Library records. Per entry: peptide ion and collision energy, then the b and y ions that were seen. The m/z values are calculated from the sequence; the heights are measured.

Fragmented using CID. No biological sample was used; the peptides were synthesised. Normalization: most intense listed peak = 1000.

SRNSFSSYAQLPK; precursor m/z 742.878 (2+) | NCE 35
244.1656 / 170 = y2
357.2496 / 50 = y3
358.1833 / 10 = b3
383.6776 / 20 = b7++
445.2154 / 10 = b4
447.2400 / 20 = y8++
465.2092 / 20 = b8++
485.3082 / 20 = y4
500.7278 / 30 = b9++
556.3453 / 50 = y5
564.2902 / 40 = y10++
592.2838 / 40 = b5
621.2991 / 80 = b11++
669.8255 / 20 = b12++
679.3158 / 50 = b6
699.3622 / 20 = y12++
719.4086 / 40 = y6
766.3478 / 40 = b7
806.4407 / 20 = y7
893.4727 / 50 = y8
929.4112 / 90 = b8
1000.4483 / 110 = b9
1040.5411 / 20 = y9
1127.5731 / 20 = y10
1128.5068 / 290 = b10
1241.6161 / 1000 = y11

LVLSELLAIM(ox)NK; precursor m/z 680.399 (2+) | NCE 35
213.1598 / 50 = b2
261.1557 / 80 = y2
326.2438 / 40 = b3
408.1911 / 1000 = y3
413.2758 / 20 = b4
521.2752 / 680 = y4
542.3184 / 90 = b5
574.3232 / 190 = y10++
592.3123 / 870 = y5
655.4025 / 300 = b6
705.3964 / 350 = y6
768.4866 / 550 = b7
818.4804 / 210 = y7
839.5237 / 590 = b8
947.5230 / 100 = y8
952.6077 / 740 = b9
1034.5551 / 190 = y9
1099.6432 / 140 = b10
1147.6392 / 230 = y10
1213.6860 / 40 = b11

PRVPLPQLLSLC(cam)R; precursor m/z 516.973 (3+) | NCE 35
175.1190 / 30 = y1
254.1611 / 10 = b2
268.1365 / 20 = y4++
324.6785 / 60 = y5++
330.7132 / 30 = b6++
335.1496 / 70 = y2
353.2296 / 20 = b3
381.2206 / 60 = y6++
394.7425 / 290 = b7++
445.2498 / 20 = y7++
448.2337 / 150 = y3
450.2823 / 50 = b4
451.2845 / 660 = b8++
493.7762 / 370 = y8++
507.8266 / 1000 = b9++
535.2657 / 500 = y4
551.3426 / 220 = b10++
563.3664 / 230 = b5
598.8446 / 80 = y10++
607.8846 / 50 = b11++
648.3497 / 340 = y5
660.4191 / 10 = b6
687.9000 / 40 = b12++
726.4294 / 20 = y12++
761.4338 / 110 = y6
788.4777 / 80 = b7
889.4924 / 20 = y7
901.5618 / 50 = b8

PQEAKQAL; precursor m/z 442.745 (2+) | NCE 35
132.1019 / 40 = y1
203.1390 / 140 = y2
226.1186 / 650 = b2
277.6503 / 10 = b5++
330.1898 / 20 = y6++
331.1976 / 100 = y3
341.6796 / 90 = b6++
355.1612 / 330 = b3
377.1981 / 990 = b7++
394.2191 / 120 = y7++
426.1983 / 450 = b4
459.2926 / 80 = y4
530.3297 / 320 = y5
554.2933 / 270 = b5
659.3723 / 1000 = y6
682.3519 / 130 = b6
753.3890 / 140 = b7
787.4308 / 130 = y7

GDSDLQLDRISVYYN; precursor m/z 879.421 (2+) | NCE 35
296.1241 / 110 = y2
459.1874 / 250 = y3
488.1987 / 30 = b5
500.7383 / 10 = b9++
557.2804 / 20 = b10++
558.2559 / 50 = y4
616.2573 / 30 = b6
645.2878 / 60 = y5
650.3306 / 50 = b12++
692.3670 / 20 = y11++
729.3414 / 80 = b7
731.8622 / 180 = b13++
758.3719 / 60 = y6
793.3965 / 40 = y13++
813.3939 / 220 = b14++
844.3683 / 100 = b8
914.4730 / 40 = y7
1000.4694 / 80 = b9
1029.5000 / 80 = y8
1113.5535 / 260 = b10
1142.5841 / 90 = y9
1200.5854 / 130 = b11
1270.6426 / 40 = y10
1299.6539 / 1000 = b12
1462.7173 / 300 = b13

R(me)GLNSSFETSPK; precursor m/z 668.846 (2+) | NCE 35
244.1656 / 380 = y2
331.1976 / 100 = y3
341.2296 / 10 = b3
432.2453 / 240 = y4
453.2274 / 20 = b8++
455.2725 / 30 = b4
503.7513 / 20 = b9++
542.3045 / 30 = b5
561.2878 / 40 = y5
629.3365 / 160 = b6
708.3563 / 20 = y6
776.4050 / 150 = b7
795.3883 / 20 = y7
882.4203 / 20 = y8
905.4476 / 700 = b8
996.4633 / 10 = y9
1006.4952 / 210 = b9
1093.5272 / 1000 = b10
1166.5688 / 70 = y11
1190.5801 / 10 = b11

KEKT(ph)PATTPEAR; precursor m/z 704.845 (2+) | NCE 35
246.1561 / 500 = y2
258.1448 / 100 = b2
368.1755 / 50 = b6++
373.1956 / 10 = y7++
375.1987 / 40 = y3
386.2398 / 430 = b3
469.2231 / 180 = b8++
472.2514 / 630 = y4
512.2289 / 40 = y9++
567.2538 / 190 = b4
573.2991 / 1000 = y5
576.2764 / 310 = y10++
617.7894 / 50 = b11++
640.7977 / 170 = y11++
664.3066 / 10 = b5
674.3468 / 750 = y6
735.3437 / 30 = b6
745.3839 / 40 = y7
836.3914 / 170 = b7
842.4366 / 510 = y8
937.4390 / 170 = b8
1023.4507 / 310 = y9
1151.5457 / 110 = y10
1163.5344 / 270 = b10
1234.5715 / 90 = b11
1280.5883 / 60 = y11

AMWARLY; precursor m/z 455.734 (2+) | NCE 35
182.0812 / 420 = y1
203.0849 / 220 = b2
261.6554 / 10 = y4++
295.1652 / 70 = y2
354.6950 / 500 = y5++
365.1969 / 180 = b6++
389.1642 / 120 = b3
420.2153 / 60 = y6++
451.2664 / 50 = y3
522.3035 / 230 = y4
616.3024 / 90 = b5
708.3828 / 1000 = y5
729.3865 / 410 = b6

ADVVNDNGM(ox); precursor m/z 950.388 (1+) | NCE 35
452.1446 / 80 = y4
499.2511 / 40 = b5
566.1875 / 1000 = y5
614.2780 / 170 = b6
665.2559 / 300 = y6
728.3210 / 360 = b7
764.3243 / 240 = y7
785.3424 / 320 = b8
879.3513 / 40 = y8

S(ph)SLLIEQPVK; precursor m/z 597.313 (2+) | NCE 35
246.1812 / 10 = y2
255.0377 / 10 = b2
343.2340 / 400 = y3
368.1217 / 720 = b3
470.2973 / 20 = y8++
471.2926 / 280 = y4
481.2058 / 490 = b4
713.4192 / 1000 = y6
723.3325 / 110 = b6
826.5033 / 500 = y7
851.3911 / 100 = b7
939.5873 / 40 = y8
1047.5122 / 100 = b9

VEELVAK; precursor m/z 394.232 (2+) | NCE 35
147.1128 / 20 = y1
218.1499 / 40 = y2
229.1183 / 410 = b2
317.2183 / 40 = y3
358.1609 / 40 = b3
430.3024 / 80 = y4
471.2449 / 30 = b4
559.3450 / 1000 = y5
570.3134 / 30 = b5
641.3505 / 20 = b6
688.3876 / 270 = y6